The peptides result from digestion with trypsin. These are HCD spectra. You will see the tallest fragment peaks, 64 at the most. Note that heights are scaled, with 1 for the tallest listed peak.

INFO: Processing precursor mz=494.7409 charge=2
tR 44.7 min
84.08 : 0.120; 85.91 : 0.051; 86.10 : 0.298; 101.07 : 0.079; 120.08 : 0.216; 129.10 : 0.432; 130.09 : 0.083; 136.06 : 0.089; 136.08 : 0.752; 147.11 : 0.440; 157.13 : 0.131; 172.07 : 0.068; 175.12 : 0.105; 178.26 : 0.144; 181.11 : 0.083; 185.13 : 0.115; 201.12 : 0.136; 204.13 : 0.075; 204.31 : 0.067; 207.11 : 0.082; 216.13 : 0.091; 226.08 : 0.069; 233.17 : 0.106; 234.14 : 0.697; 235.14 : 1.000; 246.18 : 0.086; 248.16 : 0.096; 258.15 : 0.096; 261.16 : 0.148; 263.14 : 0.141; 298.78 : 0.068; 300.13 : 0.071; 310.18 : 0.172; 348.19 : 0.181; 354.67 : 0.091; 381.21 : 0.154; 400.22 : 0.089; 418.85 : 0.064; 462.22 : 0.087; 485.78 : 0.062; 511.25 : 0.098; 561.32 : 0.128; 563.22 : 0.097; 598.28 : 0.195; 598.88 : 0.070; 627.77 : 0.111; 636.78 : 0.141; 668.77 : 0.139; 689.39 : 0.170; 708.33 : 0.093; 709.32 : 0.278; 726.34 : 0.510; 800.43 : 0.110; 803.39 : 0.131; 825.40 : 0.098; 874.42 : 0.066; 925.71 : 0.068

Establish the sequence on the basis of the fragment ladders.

Given a precursor m/z of 494.7409 and a charge of 2+, the neutral mass equals 987.467 Da.

Here is the y series, read from the C-terminus and starting from water plus a proton (19.018):
y1 147.11: +128.09 = K
y2 261.16: +114.05 = N
y3 348.19: +87.03 = S
y4 511.25: +163.06 = Y
y5 598.28: +87.03 = S
y6 726.34: +128.06 = Q
y7 825.40: +99.06 = V
Last y ion to whole peptide (MH+): 163.07 = Y

Peptide match YVQSYSNK; calc. mass 987.466 Da.

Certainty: 99%
Fragment annotation: y1 (147.11); y2 (261.16); y3 (348.19); y4 (511.25); y5 (598.28); y6 (726.34); y7 (825.40); b2 (263.14); y1-18 (129.10); y1-17 (130.09); y6-18 (708.33); y6-17 (709.32); y6-18(2+) (354.67); a2 (235.14); Imm-K-17 (84.08); Imm-Q (101.07); Imm-Y (136.08)